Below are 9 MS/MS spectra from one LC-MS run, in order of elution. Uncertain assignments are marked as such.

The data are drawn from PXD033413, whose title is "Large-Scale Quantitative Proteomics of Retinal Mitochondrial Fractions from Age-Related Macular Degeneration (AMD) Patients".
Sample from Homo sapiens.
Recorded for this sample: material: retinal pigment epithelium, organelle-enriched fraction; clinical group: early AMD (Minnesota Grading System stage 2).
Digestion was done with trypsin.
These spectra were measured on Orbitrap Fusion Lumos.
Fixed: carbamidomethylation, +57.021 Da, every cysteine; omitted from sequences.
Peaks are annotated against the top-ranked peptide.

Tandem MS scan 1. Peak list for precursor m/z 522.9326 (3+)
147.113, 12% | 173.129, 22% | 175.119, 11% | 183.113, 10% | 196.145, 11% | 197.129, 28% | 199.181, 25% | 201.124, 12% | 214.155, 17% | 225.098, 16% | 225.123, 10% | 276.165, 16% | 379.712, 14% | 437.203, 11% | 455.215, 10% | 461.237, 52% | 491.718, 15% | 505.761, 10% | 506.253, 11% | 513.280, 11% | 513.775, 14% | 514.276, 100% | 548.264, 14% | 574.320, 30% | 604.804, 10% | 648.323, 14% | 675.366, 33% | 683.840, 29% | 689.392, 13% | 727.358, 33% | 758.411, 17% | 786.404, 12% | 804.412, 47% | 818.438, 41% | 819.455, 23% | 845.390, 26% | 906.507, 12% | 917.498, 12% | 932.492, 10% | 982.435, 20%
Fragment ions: 175.119 is y1 +R, 276.165 is y2 +T, 506.253 is y4 +TE, 982.435 is y8, 491.718 is y8(2+), 548.264 is y9(2+) +L, 604.804 is y10(2+) +L, 648.323 is y11(2+) +S, 683.840 is y12(2+) +A, 727.358 is y13(2+) +S, 201.124 is b2 +LS, 183.113 is b2-H2O, 173.129 is a2
Sequence: LSASLLHSHDTETR - high
Likely co-fragmented peptide: QLETLGQEK, charge 2, m/z 523.28; its peaks: 147.113 is y1, 461.237 is y4, 574.320 is y5, 675.366 is y6, 804.412 is y7, 917.498 is y8

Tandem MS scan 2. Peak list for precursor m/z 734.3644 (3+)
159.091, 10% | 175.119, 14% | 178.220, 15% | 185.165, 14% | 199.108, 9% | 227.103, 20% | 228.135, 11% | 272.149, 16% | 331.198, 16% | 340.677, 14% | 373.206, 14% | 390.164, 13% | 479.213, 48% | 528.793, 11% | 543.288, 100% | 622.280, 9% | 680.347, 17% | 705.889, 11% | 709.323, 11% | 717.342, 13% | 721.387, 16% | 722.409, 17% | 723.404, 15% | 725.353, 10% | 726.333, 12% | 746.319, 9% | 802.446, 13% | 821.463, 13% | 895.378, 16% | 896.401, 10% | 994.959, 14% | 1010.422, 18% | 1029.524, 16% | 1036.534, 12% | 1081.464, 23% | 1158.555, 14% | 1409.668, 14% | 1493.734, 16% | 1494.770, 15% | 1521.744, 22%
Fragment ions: 175.119 is y1 +R, 543.288 is y5, 272.149 is y5(2+), 680.347 is y6 +H, 340.677 is y6(2+), 994.959 is y17(2+), 1029.524 is b9, 1158.555 is b10 +E, 1521.744 is b13 +YSI, 185.165 is a2
Sequence: LVSSLREEDEYSIHPPSSR - fairly high

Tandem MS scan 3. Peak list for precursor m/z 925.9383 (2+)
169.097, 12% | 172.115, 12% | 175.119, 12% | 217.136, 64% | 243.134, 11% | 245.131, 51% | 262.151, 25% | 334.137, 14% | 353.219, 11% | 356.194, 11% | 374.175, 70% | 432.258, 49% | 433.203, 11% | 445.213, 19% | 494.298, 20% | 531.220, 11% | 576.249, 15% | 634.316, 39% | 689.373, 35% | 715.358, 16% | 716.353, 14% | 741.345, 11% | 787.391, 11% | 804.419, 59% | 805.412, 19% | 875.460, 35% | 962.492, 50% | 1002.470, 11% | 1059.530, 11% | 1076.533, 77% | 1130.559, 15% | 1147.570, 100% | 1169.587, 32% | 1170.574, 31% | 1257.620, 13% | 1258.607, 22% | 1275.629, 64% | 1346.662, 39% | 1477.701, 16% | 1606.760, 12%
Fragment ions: 175.119 is y1 +R, 262.151 is y2 +S, 432.258 is y4 +AV, 634.316 is y6 +SD, 804.419 is y8 +GI, 875.460 is y9 +A, 962.492 is y10 +S, 1076.533 is y11 +N, 1147.570 is y12 +A, 1275.629 is y13 +Q, 1346.662 is y14 +A, 1477.701 is y15 +M, 1606.760 is y16 +E, 245.131 is b2 +ML, 374.175 is b3 +E, 576.249 is b5 +MA, 787.391 is y8-NH3, 1257.620 is y13-H2O, 1258.607 is y13-NH3, 217.136 is a2, 243.134 is int(LE), 445.213 is int(LEMA)
Sequence: MLEMAQANSAGISDAVSR - high

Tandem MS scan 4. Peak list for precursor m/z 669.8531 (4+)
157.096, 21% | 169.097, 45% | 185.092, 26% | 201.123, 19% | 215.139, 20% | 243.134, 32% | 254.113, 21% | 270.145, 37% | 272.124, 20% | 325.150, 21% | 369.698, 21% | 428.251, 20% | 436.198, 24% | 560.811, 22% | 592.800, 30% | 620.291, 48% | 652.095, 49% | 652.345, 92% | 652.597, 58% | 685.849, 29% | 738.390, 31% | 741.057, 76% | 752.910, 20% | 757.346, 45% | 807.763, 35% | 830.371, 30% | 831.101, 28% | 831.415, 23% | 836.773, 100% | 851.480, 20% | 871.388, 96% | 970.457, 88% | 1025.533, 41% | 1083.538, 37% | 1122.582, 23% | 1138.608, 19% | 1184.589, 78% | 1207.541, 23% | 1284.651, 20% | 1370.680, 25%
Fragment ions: 620.291 is y5, 757.346 is y6 +H, 871.388 is y7 +N, 436.198 is y7(2+), 970.457 is y8 +V, 1083.538 is y9 +L, 1184.589 is y10 +T, 592.800 is y10(2+), 1370.680 is y12 +SV, 685.849 is y12(2+), 741.057 is y20(3+), 807.763 is y22(3+) +SL, 836.773 is y23(3+) +S, 652.095 is y24(4+) +P, 169.097 is b2 +AP, 325.150 is b4-H2O, 738.390 is b15-NH3(2+), 157.096 is int(PS-CO), 185.092 is int(PS), 201.123 is int(SL), 215.139 is int(TL), 254.113 is int(PSS-H2O), 272.124 is int(PSS), 428.251 is int(QISV), 652.345 is y24(4+)+i, 652.597 is y24(4+)+2i
Sequence: APSSLPLRGDAQISVTLVNHSEQEK - fairly high

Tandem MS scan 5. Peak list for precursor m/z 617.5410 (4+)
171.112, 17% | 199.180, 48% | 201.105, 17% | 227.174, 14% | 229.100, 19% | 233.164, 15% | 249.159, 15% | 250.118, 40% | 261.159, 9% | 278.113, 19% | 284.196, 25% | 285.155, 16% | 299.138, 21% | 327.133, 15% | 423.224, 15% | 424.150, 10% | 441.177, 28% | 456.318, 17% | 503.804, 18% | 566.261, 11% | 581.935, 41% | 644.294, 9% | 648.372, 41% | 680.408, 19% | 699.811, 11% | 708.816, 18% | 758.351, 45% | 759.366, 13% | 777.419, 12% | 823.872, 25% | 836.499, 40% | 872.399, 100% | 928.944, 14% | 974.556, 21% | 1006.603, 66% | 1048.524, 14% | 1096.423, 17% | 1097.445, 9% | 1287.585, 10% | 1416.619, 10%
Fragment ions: 423.224 is y3 +FEK, 648.372 is y5 +PK, 777.419 is y6 +E, 1287.585 is y10, 644.294 is y10(2+), 1416.619 is y11 +E, 708.816 is y11(2+), 758.351 is y12(2+) +V, 823.872 is y13(2+) +M, 872.399 is y14(2+) +P, 581.935 is y14(3+), 928.944 is y15(2+) +L, 171.112 is b2 +GL, 285.155 is b3 +N, 699.811 is y11-H2O(2+), 201.105 is int(PM-CO), 229.100 is int(PM), 250.118 is int(NY-CO), 278.113 is int(NY), 299.138 is int(YY-CO), 327.133 is int(YY), 441.177 is int(NYY)
Sequence: GLNYYLPMVEEDEHEPKFEK - high

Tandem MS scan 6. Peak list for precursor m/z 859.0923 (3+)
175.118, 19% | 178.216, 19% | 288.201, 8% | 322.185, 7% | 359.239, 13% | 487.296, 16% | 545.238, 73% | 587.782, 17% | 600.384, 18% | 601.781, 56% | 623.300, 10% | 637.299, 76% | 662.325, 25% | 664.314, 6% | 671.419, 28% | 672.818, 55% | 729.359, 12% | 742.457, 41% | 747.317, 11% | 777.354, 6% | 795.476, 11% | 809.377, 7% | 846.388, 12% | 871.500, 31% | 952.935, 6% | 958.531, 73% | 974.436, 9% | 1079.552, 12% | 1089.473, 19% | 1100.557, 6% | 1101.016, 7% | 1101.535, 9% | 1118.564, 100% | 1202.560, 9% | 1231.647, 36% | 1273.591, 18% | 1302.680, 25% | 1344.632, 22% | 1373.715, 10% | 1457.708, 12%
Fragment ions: 175.118 is y1 +R, 1101.535 is b9, 1344.632 is b11 +QD, 672.818 is b11(2+), 1457.708 is b12 +L, 729.359 is b12(2+), 1101.016 is b18(2+), 664.314 is b11-NH3(2+)
Sequence: KPTHRQHDTQDLLEEVLCAER - low

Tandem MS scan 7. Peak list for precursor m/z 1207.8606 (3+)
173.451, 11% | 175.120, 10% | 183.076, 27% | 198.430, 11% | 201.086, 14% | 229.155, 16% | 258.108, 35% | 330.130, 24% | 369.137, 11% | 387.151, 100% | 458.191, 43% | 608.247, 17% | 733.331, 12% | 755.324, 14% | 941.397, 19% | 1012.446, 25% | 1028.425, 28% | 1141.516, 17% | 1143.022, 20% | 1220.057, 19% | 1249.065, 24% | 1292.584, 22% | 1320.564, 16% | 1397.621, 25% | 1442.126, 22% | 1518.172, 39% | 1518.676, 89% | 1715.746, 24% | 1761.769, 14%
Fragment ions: 175.120 is y1 +R, 608.247 is y5, 755.324 is y6 +F, 941.397 is y7 +W, 1028.425 is y8 +S, 1141.516 is y9 +L, 1397.621 is y12 +GQA, 1143.022 is y20(2+), 1220.057 is y22(2+) +PG, 1320.564 is y25(2+) +GSG, 1518.172 is y30(2+), 201.086 is b2 +[Acetyl]-SA, 330.130 is b3 +E, 387.151 is b4 +G, 458.191 is b5 +A, 183.076 is b2-H2O, 369.137 is b4-H2O, 1715.746 is b35-NH3(2+), 258.108 is int(AEG), 1518.676 is y30(2+)+i
Sequence: [Acetyl]-SAEGAEPGPGSGSGPGPGPLCPEHGQALSWFCGSER - fairly high

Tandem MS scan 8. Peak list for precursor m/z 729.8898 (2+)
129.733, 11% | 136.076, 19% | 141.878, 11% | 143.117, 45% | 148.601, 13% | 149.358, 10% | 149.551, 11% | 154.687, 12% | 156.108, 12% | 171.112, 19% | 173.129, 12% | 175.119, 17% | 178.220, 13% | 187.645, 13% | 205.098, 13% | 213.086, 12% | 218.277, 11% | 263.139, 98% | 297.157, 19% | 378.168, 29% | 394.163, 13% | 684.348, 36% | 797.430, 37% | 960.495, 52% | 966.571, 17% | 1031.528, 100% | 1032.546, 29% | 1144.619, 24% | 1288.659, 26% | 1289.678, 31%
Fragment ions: 175.119 is y1 +R, 684.348 is y5, 797.430 is y6 +L, 960.495 is y7 +Y, 1031.528 is y8 +A, 1144.619 is y9 +I, 1288.659 is y11 +GS, 171.112 is b2 +AV, 297.157 is b4-H2O, 143.117 is a2, 136.076 is imm. Y
Sequence: AVGSIAYLFFTNR - high

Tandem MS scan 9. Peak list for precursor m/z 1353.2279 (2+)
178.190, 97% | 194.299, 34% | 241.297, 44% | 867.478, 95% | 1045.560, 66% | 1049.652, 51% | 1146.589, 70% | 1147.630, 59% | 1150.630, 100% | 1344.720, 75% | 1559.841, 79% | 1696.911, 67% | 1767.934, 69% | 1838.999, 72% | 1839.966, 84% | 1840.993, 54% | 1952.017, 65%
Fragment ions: 1559.841 is y13, 1696.911 is y14 +H, 1767.934 is y15 +A, 1838.999 is y16 +A, 867.478 is b8, 1146.589 is b11 +AAH, 1344.720 is precursor-NH3(2+)
Sequence: TGFTPLHIAAHYENLNVAQLLLNR - low